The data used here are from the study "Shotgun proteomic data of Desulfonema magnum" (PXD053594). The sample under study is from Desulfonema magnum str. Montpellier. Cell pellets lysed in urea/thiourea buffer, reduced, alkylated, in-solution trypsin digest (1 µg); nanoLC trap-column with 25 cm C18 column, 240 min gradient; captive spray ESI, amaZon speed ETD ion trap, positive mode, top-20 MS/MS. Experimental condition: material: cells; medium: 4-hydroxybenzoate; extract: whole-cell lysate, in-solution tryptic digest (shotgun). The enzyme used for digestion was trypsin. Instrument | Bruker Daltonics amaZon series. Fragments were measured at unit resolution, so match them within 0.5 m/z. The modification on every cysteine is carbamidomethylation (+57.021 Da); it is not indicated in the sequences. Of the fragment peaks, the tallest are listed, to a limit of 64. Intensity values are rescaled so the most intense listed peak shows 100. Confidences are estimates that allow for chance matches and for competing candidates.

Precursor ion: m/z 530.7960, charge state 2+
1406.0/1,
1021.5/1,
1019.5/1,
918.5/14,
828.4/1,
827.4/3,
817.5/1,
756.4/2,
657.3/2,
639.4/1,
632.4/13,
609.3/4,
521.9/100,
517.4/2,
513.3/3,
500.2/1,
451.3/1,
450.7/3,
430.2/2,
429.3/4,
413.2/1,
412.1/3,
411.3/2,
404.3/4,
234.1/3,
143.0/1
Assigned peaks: 234.1 = y2 +SK, 404.3 = y4 +VA, 632.4 = y6 +VE, 918.5 = y9 +TNA, 429.3 = b5, 657.3 = b7 +VE, 756.4 = b8 +V, 827.4 = b9 +A, 450.7 = y9-H2O^2, 412.1 = b5-NH3, 521.9 = p-H2O^2, 413.2 = b5-NH3+i, 828.4 = b9+i
Peptide matches:
* AATNAVEVASK, confident
Modifications: none | Mass error: +20.2 ppm | Cleavages seen: 5 of 10 | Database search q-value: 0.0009 | Protein: Dodecin domain-containing protein (dnm_095260, A0A975BXF4) | Taxon: Desulfonema magnum | Observed mass: 1059.577 Da | Residues the ladder does not order: T3-A5, V6-E7, S10-K11